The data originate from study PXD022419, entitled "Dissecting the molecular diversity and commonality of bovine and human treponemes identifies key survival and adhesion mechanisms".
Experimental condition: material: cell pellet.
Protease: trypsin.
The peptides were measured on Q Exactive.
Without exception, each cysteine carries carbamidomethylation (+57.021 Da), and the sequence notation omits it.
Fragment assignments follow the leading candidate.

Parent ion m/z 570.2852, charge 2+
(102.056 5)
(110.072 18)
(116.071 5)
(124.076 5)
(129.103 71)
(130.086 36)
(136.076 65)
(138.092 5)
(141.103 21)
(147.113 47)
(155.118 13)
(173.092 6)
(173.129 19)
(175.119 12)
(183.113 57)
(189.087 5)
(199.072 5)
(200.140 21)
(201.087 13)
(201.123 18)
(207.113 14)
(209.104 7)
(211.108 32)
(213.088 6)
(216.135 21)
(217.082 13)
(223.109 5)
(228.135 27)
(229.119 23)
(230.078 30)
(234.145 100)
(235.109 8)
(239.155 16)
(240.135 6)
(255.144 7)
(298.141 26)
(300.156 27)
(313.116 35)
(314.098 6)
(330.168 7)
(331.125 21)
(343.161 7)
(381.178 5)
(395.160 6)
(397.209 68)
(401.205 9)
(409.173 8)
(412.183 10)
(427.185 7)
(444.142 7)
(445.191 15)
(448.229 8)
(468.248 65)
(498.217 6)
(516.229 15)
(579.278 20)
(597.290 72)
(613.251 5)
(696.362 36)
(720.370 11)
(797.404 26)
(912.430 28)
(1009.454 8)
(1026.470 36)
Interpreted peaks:
147.113	y1
234.145	y2
397.209	y3
468.248	y4
597.290	y5
696.362	y6
797.404	y7
912.430	y8
1026.470	y9
228.135	b2
343.161	b3
129.103	y1-H2O
130.086	y1-NH3
216.135	y2-H2O
579.278	y5-H2O
1009.454	y9-NH3
211.108	b2-NH3
427.185	b4-NH3
200.140	a2
173.092	int. EA-CO
173.129	int. TV-CO
183.113	int. TV-H2O
189.087	int. DT-CO
199.072	int. DT-H2O
201.087	int. EA
201.123	int. TV
207.113	int. AY-CO
217.082	int. DT
229.119	int. VE
230.078	int. ND
235.109	int. AY
300.156	int. VEA
313.116	int. NDT-H2O
330.168	int. TVE
331.125	int. NDT
401.205	int. TVEA
445.191	int. DTVE
102.056	E immonium
136.076	Y immonium
ID: INDTVEAYSK, 99%
Modifications: none; Elemental formula: C49H78N12O19; Calculated monoisotopic mass: 1138.5506 Da; Precursor error: +4.6 ppm; Intensity explained: 82%; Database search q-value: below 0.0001; Source protein: Tetratricopeptide repeat protein (HMPREF9195_01450, A0AA87TER6); Order taken from the database: none